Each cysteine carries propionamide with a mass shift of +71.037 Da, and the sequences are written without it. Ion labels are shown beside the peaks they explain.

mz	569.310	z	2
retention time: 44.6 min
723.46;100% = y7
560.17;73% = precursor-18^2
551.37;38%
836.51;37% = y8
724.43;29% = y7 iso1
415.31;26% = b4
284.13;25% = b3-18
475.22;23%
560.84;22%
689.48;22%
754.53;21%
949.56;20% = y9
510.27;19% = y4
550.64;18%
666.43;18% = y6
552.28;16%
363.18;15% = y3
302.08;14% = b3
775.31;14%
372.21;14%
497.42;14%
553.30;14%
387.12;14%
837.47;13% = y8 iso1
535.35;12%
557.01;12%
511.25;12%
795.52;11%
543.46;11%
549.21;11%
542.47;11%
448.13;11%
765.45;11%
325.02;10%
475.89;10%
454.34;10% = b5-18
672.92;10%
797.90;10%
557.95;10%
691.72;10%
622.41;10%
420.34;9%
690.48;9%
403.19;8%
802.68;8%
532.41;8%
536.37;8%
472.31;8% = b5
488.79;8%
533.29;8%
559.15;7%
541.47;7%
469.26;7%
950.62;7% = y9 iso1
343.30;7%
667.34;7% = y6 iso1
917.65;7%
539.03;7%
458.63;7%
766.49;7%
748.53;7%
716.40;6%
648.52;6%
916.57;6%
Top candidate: STLIGVGFSEK (firm)
PTMs: none
Calculated mass: 1136.6077 Da
Matched intensity: 43%
Bonds covered: 6 of 10
Residues the ladder does not order: S1-T2, V6-G7, S9-K11

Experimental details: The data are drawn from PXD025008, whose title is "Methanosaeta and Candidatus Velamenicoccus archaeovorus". Cleavage enzyme: trypsin. Spectra were acquired by CID fragmentation; the instrument was LTQ Orbitrap Velos. Fragments were measured at unit resolution, so match them within 0.5 m/z.